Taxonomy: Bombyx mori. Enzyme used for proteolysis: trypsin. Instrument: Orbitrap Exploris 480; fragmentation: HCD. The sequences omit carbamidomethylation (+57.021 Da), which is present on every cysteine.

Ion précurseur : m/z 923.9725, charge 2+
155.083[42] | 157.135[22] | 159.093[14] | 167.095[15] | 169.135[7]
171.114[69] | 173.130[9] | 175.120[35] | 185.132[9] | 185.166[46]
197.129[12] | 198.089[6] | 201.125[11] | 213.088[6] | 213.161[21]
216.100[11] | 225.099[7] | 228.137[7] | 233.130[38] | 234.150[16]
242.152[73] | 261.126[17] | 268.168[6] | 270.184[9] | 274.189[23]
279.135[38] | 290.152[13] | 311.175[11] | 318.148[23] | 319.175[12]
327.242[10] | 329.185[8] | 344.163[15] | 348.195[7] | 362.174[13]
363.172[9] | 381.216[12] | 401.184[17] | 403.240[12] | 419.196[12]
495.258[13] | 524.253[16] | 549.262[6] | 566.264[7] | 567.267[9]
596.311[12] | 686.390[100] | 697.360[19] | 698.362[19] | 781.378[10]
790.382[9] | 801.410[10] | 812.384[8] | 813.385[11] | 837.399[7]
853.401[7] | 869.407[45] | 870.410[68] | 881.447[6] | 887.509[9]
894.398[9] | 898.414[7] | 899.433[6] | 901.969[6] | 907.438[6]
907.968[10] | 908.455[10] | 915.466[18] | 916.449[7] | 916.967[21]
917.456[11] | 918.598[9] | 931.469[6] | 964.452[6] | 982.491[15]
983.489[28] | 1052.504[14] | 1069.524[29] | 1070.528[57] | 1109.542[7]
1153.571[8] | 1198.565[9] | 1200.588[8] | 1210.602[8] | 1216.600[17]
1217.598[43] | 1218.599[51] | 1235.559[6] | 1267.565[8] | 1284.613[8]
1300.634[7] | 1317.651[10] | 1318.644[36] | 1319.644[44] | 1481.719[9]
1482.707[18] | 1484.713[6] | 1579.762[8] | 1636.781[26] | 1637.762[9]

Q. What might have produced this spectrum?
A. VLGPYTFSIGDTTNFSK
P(correct): 0.99
Runners-up: none

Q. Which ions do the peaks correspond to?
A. a2 at 185.166; b2 at 213.161; y2 at 234.150; b3 at 270.184; y3 at 381.216; y4 at 495.258; y5 at 596.311; y6 at 697.360; y7 at 812.384; y8 at 869.407; p-17^2 at 915.466; y9 at 982.491; y10-17 at 1052.504; y10 at 1069.524; y11 at 1216.600; y12 at 1317.651

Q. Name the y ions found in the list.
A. y2, y3, y4, y5, y6, y7, y8, y9, y10, y11 and y12.

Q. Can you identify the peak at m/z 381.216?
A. Peak m/z 381.216 -> y3: the last 3 residues (FSK), charge 1+.